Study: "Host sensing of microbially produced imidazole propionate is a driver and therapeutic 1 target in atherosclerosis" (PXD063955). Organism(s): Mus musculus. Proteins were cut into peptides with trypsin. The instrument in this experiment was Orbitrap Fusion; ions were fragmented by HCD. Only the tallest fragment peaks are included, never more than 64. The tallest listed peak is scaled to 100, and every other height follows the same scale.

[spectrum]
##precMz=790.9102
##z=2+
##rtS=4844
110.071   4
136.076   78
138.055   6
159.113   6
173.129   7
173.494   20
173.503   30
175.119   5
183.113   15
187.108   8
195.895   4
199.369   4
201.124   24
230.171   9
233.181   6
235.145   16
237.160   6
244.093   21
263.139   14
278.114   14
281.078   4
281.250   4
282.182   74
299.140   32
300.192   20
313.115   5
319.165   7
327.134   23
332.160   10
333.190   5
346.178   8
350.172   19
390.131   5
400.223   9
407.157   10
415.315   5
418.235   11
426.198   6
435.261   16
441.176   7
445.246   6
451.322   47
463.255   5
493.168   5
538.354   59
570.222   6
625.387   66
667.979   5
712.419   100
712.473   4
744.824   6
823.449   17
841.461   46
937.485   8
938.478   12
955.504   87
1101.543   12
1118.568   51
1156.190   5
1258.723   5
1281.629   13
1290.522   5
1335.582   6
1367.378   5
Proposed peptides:
* ISVYYNESSSK[TMTpro], 99%
PTMs: a TMTpro tag on K11
Molecular formula: C64[13C]7H110N14[15N]2O24
Explained intensity: 82%
Bond coverage: 9 of 10
From protein: Tubulin beta-6 chain (Tubb6, Q922F4)
Position in protein: 47-57
Species: Mus musculus
Measured neutral mass: 1579.806 Da
Identified fragments: 712.419 (y4); 955.504 (y6); 136.076 (imm(Y)); 282.182 (b3-H2O); 625.387 (y3); 538.354 (y2); 1118.568 (y7); 451.322 (y1); 841.461 (y5); 299.140 (internal YY-CO); 201.124 (b2); 327.134 (internal YY); 244.093 (internal NE); 300.192 (b3); 350.172 (internal SVY); 823.449 (y5-H2O); 435.261 (a4); 235.145 (internal VY-CO); 183.113 (b2-H2O); 278.114 (internal YN); 263.139 (internal VY); 1281.629 (y8); 1101.543 (y7-NH3); 938.478 (y6-NH3); 407.157 (internal YNE); 332.160 (internal SVY-H2O); 187.108 (internal SV); 937.485 (y6-H2O); 441.176 (internal YYN); 173.129 (a2); 570.222 (internal YYNE); 445.246 (b4-H2O); 159.113 (internal SV-CO); 463.255 (b4)